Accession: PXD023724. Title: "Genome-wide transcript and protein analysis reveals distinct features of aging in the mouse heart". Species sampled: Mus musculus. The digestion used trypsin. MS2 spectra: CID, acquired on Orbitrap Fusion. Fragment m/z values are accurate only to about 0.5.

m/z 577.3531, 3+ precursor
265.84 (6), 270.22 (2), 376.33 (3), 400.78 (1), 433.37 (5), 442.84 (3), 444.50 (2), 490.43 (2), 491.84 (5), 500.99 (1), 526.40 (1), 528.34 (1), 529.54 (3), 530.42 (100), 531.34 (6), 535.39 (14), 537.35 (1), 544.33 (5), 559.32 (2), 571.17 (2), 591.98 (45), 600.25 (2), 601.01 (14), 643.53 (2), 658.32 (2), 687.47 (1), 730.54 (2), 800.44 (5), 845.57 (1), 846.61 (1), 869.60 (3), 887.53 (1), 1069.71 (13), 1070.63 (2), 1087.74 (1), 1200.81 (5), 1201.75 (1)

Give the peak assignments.
376.33 [y1], 433.37 [y2], 530.42 [y3], 265.84 [y3^2+], 643.53 [y4], 730.54 [y5], 687.47 [b5], 800.44 [b6], 887.53 [b7], 1200.81 [b10], 601.01 [b10^2+], 869.60 [b7-H2O], 491.84 [b8-H2O^2+], 1069.71 [b9-H2O], 535.39 [b9-H2O^2+], 591.98 [b10-H2O^2+], 531.34 [y3 isotope], 1070.63 [b9-H2O isotope], 1201.75 [b10 isotope]

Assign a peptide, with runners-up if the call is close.
[+229.1629]-AGTLDLSLSLPGK[+229.1629] [almost certain]

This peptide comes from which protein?
Thrombospondin-1 (Thbs1, P35441), residues 125 to 137.